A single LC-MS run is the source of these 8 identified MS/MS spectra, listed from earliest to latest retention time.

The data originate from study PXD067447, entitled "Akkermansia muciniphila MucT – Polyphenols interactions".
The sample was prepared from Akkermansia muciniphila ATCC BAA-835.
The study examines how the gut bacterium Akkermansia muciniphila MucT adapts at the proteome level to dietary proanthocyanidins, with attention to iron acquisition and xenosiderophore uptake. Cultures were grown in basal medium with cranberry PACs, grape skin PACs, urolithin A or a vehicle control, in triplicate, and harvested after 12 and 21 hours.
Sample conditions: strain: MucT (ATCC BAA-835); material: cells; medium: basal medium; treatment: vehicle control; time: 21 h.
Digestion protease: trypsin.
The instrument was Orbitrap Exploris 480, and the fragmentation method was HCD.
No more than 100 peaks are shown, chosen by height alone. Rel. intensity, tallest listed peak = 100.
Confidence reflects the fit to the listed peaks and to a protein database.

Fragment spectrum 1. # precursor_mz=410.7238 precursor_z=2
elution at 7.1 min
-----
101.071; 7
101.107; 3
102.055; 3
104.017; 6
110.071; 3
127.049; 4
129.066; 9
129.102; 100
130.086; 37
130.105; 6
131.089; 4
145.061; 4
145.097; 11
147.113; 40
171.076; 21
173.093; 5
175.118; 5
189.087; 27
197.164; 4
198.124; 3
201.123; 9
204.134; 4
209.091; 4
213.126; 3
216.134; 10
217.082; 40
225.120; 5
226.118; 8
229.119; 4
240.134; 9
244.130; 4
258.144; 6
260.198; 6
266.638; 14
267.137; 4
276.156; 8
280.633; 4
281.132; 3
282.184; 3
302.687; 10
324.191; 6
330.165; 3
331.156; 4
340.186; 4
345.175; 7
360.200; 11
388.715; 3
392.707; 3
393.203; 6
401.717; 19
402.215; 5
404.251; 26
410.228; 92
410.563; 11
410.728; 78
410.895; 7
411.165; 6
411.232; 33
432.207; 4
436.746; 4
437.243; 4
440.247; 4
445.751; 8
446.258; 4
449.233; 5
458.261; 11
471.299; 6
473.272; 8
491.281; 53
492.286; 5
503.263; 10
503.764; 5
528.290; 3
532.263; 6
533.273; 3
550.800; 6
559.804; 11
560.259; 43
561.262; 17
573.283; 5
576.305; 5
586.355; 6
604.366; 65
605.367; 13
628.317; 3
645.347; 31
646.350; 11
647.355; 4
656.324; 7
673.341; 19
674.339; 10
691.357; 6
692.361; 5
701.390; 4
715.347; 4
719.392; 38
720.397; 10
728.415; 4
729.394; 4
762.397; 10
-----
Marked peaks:
147.113	y1+
276.156	y2+
404.251	y3+
491.281	y4+
604.366	y5+
302.687	y5++
719.392	y6+
360.200	y6++
217.082	b2+
330.165	b3+
129.102	y1-H2O+
130.086	y1-NH3+
258.144	y2-H2O+
473.272	y4-H2O+
586.355	y5-H2O+
701.390	y6-H2O+
656.324	b6-H2O+
189.087	a2+
401.717	precursor-H2O++
198.124	internal SK-H2O
201.123	internal LS
216.134	internal SK
229.119	internal DL
345.175	internal SKE
458.261	internal LSKE
101.107	imm. K
102.055	imm. E
130.105	y1-H2O+ isotope
131.089	y1-NH3+ isotope
402.215	precursor-H2O++ isotope
492.286	y4+ isotope
605.367	y5+ isotope
720.397	y6+ isotope
Putative IDs:
- TDLSKEK 0.99
Organism: Akkermansia muciniphila

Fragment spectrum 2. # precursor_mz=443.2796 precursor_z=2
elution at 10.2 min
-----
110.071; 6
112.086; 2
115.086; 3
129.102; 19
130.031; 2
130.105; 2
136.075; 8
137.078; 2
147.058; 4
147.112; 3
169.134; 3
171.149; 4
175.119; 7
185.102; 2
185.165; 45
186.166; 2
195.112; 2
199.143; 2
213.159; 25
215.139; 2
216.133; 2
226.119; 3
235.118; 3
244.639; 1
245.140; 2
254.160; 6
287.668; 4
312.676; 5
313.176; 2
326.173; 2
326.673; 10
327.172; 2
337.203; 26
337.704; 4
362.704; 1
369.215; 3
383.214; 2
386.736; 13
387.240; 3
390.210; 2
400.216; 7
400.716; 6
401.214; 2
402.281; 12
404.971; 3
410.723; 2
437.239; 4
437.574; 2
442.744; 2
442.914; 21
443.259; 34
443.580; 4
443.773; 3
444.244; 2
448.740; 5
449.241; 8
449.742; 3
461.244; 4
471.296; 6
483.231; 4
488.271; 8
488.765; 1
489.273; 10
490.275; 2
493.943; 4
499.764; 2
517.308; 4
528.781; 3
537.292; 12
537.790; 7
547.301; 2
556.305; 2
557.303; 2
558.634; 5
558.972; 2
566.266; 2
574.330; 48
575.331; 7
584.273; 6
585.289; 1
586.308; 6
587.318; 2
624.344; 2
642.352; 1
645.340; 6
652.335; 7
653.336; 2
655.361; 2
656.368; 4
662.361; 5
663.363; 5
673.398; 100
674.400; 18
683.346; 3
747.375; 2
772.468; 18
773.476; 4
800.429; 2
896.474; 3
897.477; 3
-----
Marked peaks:
175.119	y1+
402.281	y3+
517.308	y4+
574.330	y5+
287.668	y5++
673.398	y6+
337.203	y6++
772.468	y7+
386.736	y7++
213.159	b2+
557.303	y5-NH3+
656.368	y6-NH3+
185.165	a2+
171.149	internal VV-CO
199.143	internal VV
400.216	internal VGDK
112.086	imm. R-NH3
186.166	a2+ isotope
337.704	y6++ isotope
387.240	y7++ isotope
575.331	y5+ isotope
674.400	y6+ isotope
773.476	y7+ isotope
Putative IDs:
- IVVGDKVR 0.99
Organism: Akkermansia muciniphila

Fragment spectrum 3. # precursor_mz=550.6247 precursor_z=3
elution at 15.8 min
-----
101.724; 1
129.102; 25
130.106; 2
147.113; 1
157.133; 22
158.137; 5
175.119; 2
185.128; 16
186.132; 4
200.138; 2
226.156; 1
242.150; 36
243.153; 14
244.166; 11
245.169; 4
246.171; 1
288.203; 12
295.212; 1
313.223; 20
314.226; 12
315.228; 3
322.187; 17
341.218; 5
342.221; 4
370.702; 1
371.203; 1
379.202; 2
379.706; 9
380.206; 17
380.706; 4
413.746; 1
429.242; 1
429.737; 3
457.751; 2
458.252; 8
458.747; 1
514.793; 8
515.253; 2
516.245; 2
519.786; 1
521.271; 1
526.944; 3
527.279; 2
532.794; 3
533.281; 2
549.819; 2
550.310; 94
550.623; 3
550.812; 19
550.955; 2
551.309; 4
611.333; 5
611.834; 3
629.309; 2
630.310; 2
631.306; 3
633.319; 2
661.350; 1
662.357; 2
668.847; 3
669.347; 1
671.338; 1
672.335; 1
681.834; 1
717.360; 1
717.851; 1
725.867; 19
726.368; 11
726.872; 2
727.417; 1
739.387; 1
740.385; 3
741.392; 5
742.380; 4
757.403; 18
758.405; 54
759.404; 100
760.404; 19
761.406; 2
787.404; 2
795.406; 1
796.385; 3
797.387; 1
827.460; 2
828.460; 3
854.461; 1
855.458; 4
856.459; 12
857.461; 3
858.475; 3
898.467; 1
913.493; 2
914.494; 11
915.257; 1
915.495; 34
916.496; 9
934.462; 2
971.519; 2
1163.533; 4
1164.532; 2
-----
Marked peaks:
175.119	y1+
288.203	y2+
633.319	y5+
796.385	y6+
611.333	y10++
668.847	y11++
725.867	y12++
526.944	y13+++
200.138	b2+
741.392	b7+
371.203	b7++
681.834	b12++
717.360	y12-NH3++
550.623	precursor+++
527.279	y13+++ isotope
550.955	precursor+++ isotope
611.834	y10++ isotope
669.347	y11++ isotope
726.368	y12++ isotope
726.872	y12++ 2nd isotope
797.387	y6+ isotope
Putative IDs:
- AKNDGRVIYTEDLR 0.90
Organism: Akkermansia muciniphila
Probably co-isolated: ALGVPMREPK (2+), giving y1+ 147.113, b2+ 185.128, b3+ 242.150, y2+ 244.166, b4+ 341.218, y6+ 757.403, y8+ 913.493

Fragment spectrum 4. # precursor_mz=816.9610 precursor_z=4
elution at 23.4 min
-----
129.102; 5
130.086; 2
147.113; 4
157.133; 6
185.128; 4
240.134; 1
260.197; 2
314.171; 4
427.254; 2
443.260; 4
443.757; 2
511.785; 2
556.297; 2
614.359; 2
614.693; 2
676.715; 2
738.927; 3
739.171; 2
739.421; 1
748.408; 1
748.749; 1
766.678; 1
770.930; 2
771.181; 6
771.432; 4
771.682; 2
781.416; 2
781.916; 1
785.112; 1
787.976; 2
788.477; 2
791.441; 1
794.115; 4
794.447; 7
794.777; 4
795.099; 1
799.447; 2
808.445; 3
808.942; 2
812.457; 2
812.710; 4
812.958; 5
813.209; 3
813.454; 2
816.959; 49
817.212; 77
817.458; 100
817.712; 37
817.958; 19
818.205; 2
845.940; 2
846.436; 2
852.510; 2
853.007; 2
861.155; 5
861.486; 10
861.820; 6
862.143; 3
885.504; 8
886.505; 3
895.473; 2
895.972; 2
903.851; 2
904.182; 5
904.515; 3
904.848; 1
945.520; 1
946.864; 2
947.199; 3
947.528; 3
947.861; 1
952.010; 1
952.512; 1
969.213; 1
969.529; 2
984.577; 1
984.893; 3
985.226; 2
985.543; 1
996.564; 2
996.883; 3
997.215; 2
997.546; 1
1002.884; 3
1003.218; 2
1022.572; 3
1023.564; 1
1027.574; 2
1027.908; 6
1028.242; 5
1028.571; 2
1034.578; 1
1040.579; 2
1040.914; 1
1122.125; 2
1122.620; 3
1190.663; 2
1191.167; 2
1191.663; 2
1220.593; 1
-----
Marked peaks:
147.113	y1+
260.197	y2+
885.504	y8+
443.260	y8++
1022.572	y9+
511.785	y9++
787.976	y14++
852.510	y15++
614.359	y16+++
985.543	y17++
748.408	y20+++
861.155	y23+++
903.851	y24+++
946.864	y25+++
1027.574	y27+++
770.930	y27++++
185.128	b2+
314.171	b3+
427.254	b4+
556.297	b5+
781.416	b14++
845.940	b15++
895.473	b16++
952.010	b17++
1122.125	b20++
1190.663	b21++
794.115	b21+++
129.102	y1-H2O+
130.086	y1-NH3+
771.432	y7-NH3+
157.133	a2+
812.457	precursor-H2O++++
812.710	precursor-NH3++++
816.959	precursor++++
614.693	y16+++ isotope
771.181	y27++++ isotope
781.916	b14++ isotope
788.477	y14++ isotope
794.447	b21+++ isotope
794.777	b21+++ 2nd isotope
812.958	precursor-NH3++++ isotope
813.209	precursor-NH3++++ 2nd isotope
813.454	precursor-NH3++++ 3rd isotope
817.212	precursor++++ isotope
817.458	precursor++++ 2nd isotope
817.712	precursor++++ 3rd isotope
846.436	b15++ isotope
853.007	y15++ isotope
861.486	y23+++ isotope
861.820	y23+++ 2nd isotope
886.505	y8+ isotope
895.972	b16++ isotope
904.182	y24+++ isotope
904.515	y24+++ 2nd isotope
904.848	y24+++ 3rd isotope
947.199	y25+++ isotope
947.528	y25+++ 2nd isotope
947.861	y25+++ 3rd isotope
952.512	b17++ isotope
1027.908	y27+++ isotope
1028.242	y27+++ 2nd isotope
1028.571	y27+++ 3rd isotope
1122.620	b20++ isotope
1191.167	b21++ isotope
1191.663	b21++ 2nd isotope
Putative IDs:
- AIELEKPIKSEGEHEVIIKVHPQVEATLK 0.99
Organism: Akkermansia muciniphila

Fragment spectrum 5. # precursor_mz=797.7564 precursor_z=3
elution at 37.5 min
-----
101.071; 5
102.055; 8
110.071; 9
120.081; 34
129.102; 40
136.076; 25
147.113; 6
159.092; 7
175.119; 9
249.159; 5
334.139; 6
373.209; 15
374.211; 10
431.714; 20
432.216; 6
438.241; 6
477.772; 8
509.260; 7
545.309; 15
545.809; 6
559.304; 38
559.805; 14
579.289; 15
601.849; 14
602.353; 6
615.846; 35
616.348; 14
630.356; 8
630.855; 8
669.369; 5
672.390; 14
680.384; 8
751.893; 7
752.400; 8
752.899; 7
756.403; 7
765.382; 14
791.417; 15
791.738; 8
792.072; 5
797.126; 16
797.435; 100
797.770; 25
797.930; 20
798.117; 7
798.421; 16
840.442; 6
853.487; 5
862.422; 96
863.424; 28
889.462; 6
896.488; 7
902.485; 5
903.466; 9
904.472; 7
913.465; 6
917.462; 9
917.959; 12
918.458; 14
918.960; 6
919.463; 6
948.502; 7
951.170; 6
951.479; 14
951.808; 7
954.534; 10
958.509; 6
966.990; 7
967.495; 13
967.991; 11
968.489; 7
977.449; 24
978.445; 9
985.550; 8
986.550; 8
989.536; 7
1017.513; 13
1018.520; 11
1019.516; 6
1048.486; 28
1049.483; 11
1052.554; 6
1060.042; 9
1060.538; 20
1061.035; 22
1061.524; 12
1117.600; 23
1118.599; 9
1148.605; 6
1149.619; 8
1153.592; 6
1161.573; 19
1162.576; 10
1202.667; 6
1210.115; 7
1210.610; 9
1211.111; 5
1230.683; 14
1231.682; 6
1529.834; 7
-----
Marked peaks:
175.119	y1+
579.289	y5+
862.422	y7+
431.714	y7++
977.449	y8+
1048.486	y9+
1161.573	y10+
954.534	b9+
477.772	b9++
1117.600	b10+
559.304	b10++
1230.683	b11+
615.846	b11++
672.390	b12++
1529.834	b14+
136.076	imm. Y
159.092	imm. W
432.216	y7++ isotope
559.805	b10++ isotope
616.348	b11++ isotope
863.424	y7+ isotope
978.445	y8+ isotope
1049.483	y9+ isotope
1118.599	b10+ isotope
1162.576	y10+ isotope
1231.682	b11+ isotope
Putative IDs:
- SKDGRPVTLYILADPWGSPYR 0.98
Organism: Akkermansia muciniphila

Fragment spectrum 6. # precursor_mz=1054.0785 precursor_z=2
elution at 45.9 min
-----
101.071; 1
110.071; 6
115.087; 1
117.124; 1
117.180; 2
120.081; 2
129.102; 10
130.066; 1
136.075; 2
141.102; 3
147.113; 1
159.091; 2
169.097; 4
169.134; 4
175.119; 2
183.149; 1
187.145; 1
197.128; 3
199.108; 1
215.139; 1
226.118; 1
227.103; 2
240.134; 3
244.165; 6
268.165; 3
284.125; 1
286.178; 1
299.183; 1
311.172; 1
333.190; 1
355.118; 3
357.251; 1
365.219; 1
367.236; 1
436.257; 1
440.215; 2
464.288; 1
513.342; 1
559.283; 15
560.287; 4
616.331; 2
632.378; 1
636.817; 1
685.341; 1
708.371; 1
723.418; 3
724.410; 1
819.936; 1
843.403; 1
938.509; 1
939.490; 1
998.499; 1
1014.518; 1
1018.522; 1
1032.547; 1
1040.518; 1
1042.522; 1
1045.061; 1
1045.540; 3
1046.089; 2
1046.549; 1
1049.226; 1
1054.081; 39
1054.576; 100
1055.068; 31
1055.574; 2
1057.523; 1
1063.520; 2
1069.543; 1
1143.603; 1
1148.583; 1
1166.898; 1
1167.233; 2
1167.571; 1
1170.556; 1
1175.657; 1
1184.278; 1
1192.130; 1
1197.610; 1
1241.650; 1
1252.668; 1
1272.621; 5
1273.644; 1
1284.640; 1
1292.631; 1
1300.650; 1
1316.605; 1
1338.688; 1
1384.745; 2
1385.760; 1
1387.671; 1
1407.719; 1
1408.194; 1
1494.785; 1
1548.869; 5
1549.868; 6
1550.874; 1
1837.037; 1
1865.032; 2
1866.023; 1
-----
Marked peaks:
175.119	y1+
333.190	y3+
559.283	y5+
1014.518	y9+
1384.745	y13+
299.183	b3+
723.418	b7+
1548.869	b15+
115.087	a2+
1045.061	precursor-H2O++
1054.081	precursor++
560.287	y5+ isotope
1385.760	y13+ isotope
1549.868	b15+ isotope
1550.874	b15+ 2nd isotope
Putative IDs:
- AARPVLDLLGSILNDPESAR 0.90
Organism: Akkermansia muciniphila

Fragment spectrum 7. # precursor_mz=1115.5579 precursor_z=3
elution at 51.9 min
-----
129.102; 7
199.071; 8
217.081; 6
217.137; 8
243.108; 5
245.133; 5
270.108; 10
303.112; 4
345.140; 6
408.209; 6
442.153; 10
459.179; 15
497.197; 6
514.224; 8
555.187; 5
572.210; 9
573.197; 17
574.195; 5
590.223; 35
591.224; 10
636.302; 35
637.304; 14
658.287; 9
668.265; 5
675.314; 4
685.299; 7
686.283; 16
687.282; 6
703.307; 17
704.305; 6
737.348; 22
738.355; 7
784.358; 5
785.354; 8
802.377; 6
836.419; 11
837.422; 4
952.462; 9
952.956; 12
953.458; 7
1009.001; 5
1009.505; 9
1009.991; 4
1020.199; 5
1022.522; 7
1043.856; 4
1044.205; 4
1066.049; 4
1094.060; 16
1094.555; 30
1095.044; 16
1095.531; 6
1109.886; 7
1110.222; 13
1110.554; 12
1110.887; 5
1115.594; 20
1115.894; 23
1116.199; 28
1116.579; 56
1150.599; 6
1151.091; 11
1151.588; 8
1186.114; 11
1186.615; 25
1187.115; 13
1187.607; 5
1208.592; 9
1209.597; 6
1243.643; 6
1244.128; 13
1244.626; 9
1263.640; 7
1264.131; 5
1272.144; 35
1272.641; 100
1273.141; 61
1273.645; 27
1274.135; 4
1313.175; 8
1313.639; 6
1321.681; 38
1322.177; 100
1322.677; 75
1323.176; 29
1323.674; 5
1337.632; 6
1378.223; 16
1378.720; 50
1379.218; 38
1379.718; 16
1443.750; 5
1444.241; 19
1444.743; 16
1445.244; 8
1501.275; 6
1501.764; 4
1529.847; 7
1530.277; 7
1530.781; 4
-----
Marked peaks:
408.209	y4+
636.302	y6+
737.348	y7+
836.419	y8+
1022.522	y10+
1208.592	y12+
1337.632	y13+
952.462	y18++
1009.001	y19++
1094.060	y21++
1150.599	y22++
1186.114	y23++
1243.643	y24++
1272.144	y25++
1321.681	y26++
1378.223	y27++
1443.750	y28++
217.081	b2+
345.140	b4+
459.179	b5+
590.223	b6+
703.307	b7+
802.377	b8+
129.102	y1-H2O+
1263.640	y25-NH3++
1313.175	y26-NH3++
199.071	b2-H2O+
270.108	b3-H2O+
442.153	b5-NH3+
572.210	b6-H2O+
573.197	b6-NH3+
685.299	b7-H2O+
686.283	b7-NH3+
784.358	b8-H2O+
785.354	b8-NH3+
675.314	a7+
1109.886	precursor-NH3+++
217.137	internal MI-CO
243.108	internal AGN
245.133	internal MI
303.112	internal GNM
574.195	b6-NH3+ isotope
591.224	b6+ isotope
637.304	y6+ isotope
687.282	b7-NH3+ isotope
704.305	b7+ isotope
738.355	y7+ isotope
837.422	y8+ isotope
952.956	y18++ isotope
953.458	y18++ 2nd isotope
1009.505	y19++ isotope
1094.555	y21++ isotope
1110.222	precursor-NH3+++ isotope
1110.554	precursor-NH3+++ 2nd isotope
1110.887	precursor-NH3+++ 3rd isotope
1151.091	y22++ isotope
1151.588	y22++ 2nd isotope
1186.615	y23++ isotope
1187.115	y23++ 2nd isotope
1187.607	y23++ 3rd isotope
1209.597	y12+ isotope
1264.131	y25-NH3++ isotope
1272.641	y25++ isotope
1273.141	y25++ 2nd isotope
1273.645	y25++ 3rd isotope
1322.177	y26++ isotope
1322.677	y26++ 2nd isotope
1323.176	y26++ 3rd isotope
1378.720	y27++ isotope
1379.218	y27++ 2nd isotope
1379.718	y27++ 3rd isotope
Putative IDs:
- DTAGNMIVGDAIGLIHDSVKEGESVVTPMSSSK 0.90
Organism: Akkermansia muciniphila

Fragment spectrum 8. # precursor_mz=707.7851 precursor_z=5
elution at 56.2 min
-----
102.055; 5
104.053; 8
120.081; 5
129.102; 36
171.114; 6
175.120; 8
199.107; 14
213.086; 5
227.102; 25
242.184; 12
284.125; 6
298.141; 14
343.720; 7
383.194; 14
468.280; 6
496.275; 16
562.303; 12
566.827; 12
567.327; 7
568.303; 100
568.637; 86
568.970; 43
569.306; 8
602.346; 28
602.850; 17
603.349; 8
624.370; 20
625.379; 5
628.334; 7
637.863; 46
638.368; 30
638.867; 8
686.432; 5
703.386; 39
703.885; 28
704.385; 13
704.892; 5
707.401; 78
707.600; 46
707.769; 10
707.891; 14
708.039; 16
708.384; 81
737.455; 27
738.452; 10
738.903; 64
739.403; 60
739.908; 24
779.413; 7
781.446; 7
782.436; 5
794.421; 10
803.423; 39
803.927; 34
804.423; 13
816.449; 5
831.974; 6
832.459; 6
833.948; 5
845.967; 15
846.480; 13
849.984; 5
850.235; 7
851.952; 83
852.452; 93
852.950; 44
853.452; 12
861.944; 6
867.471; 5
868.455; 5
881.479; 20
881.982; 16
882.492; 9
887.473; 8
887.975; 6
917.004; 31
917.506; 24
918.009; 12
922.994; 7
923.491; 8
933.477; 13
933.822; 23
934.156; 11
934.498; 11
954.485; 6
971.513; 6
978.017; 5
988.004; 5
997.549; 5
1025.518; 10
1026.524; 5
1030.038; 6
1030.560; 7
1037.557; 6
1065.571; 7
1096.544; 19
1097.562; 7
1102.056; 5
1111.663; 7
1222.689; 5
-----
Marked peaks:
175.120	y1+
686.432	y5+
343.720	y5++
566.827	y9++
602.346	y10++
637.863	y11++
703.386	y12++
738.903	y13++
803.423	y14++
851.952	y15++
568.303	y15+++
887.473	y16++
922.994	y17++
933.477	y25+++
242.184	b2+
624.370	b6+
737.455	b7+
781.446	b14++
845.967	b15++
881.479	b16++
917.004	b17++
1030.038	b19++
1065.571	b20++
794.421	y14-H2O++
171.114	internal AV
199.107	internal PE-CO
213.086	internal PD
227.102	internal PE
284.125	internal PDA
298.141	internal APE
383.194	internal PDAV
496.275	internal PDAVL
102.055	imm. E
104.053	imm. M
120.081	imm. F
567.327	y9++ isotope
568.637	y15+++ isotope
568.970	y15+++ 2nd isotope
569.306	y15+++ 3rd isotope
602.850	y10++ isotope
603.349	y10++ 2nd isotope
625.379	b6+ isotope
638.368	y11++ isotope
638.867	y11++ 2nd isotope
703.885	y12++ isotope
704.385	y12++ 2nd isotope
704.892	y12++ 3rd isotope
738.452	b7+ isotope
739.403	y13++ isotope
739.908	y13++ 2nd isotope
803.927	y14++ isotope
804.423	y14++ 2nd isotope
852.452	y15++ isotope
852.950	y15++ 2nd isotope
853.452	y15++ 3rd isotope
881.982	b16++ isotope
887.975	y16++ isotope
917.506	b17++ isotope
918.009	b17++ 2nd isotope
923.491	y17++ isotope
Putative IDs:
- LKPDAVLPEELKEVEAAPEAMAAALFDLLRER 0.99
Organism: Akkermansia muciniphila